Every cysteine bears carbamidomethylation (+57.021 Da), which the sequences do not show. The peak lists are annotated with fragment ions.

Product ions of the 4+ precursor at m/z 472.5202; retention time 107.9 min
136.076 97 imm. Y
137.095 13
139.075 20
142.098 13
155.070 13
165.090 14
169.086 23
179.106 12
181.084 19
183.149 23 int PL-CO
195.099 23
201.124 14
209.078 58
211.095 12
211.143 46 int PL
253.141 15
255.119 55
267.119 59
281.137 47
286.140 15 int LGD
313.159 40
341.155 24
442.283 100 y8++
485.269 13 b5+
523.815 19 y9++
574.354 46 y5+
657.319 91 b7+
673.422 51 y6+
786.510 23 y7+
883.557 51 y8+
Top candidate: KEGGLGDLAYPLVADLKK (prob. 90%)
Modified residues: none | Elemental formula: C86H143N21O26 | Precursor error: +0.2 ppm | Stretches of unproven order: K1-L5, G6-D7, L8-A9, A14-K18

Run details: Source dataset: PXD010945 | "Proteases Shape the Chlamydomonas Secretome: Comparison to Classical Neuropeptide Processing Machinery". The biological source of the sample is Chlamydomonas reinhardtii. Digested with trypsin. Data were collected on Orbitrap Fusion.